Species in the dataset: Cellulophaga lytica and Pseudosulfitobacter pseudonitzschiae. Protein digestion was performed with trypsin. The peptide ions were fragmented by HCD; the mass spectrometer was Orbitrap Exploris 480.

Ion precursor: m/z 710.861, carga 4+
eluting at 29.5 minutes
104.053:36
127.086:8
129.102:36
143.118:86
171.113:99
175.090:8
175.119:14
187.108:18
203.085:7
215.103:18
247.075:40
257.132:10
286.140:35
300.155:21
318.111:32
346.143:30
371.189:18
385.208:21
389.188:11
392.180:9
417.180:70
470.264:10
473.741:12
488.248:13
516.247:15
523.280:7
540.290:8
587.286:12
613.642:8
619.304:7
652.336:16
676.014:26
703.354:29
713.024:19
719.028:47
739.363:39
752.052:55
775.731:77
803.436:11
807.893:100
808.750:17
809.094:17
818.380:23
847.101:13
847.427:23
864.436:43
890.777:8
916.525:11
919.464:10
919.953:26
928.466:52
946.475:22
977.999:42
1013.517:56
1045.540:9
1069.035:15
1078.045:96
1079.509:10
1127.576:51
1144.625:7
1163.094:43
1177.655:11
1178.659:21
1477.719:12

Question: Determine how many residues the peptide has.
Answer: The peptide has 26 residues.

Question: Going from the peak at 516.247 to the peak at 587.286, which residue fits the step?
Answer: The residue matching the gap of 71.039 is alanine (A), residue mass 71.037.

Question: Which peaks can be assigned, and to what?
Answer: 175.119 is y1; 540.290 is y4; 703.354 is y5; 818.380 is y6; 946.475 is y7; 473.741 is y7^2; 1045.540 is y8; 523.280 is y8^2; 807.893 is y14^2; 864.436 is y15^2; 928.466 is y16^2; 977.999 is y17^2; 652.336 is y17^3; 1013.517 is y18^2; 676.014 is y18^3; 1078.045 is y19^2; 719.028 is y19^3; 1127.576 is y20^2; 752.052 is y20^3; 1163.094 is y21^2; 775.731 is y21^3; 808.750 is y22^3; 847.101 is y23^3; 890.777 is y24^3; 171.113 is b2; 417.180 is b4; 516.247 is b5; 587.286 is b6; 919.464 is y16-H2O^2; 919.953 is y16-NH3^2; 1069.035 is y19-H2O^2; 143.118 is a2; 389.188 is a4; 175.090 is internal AM-CO; 187.108 is internal DV-CO; 203.085 is internal AM; 215.103 is internal DV; 247.075 is internal MD; 286.140 is internal DVA; 300.155 is internal AVE; 318.111 is internal AMD; 346.143 is internal MDV; 385.208 is internal DVAV; 104.053 is M immonium

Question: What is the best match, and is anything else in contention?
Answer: VAMDVAVEAVQIHGGNGFVKDYHVER
Confidence in the match: very high
Competing matches: n/a

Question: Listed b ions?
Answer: b2, b4, b5 and b6.

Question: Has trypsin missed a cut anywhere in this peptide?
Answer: The chain stayed uncut after K20, which makes 1.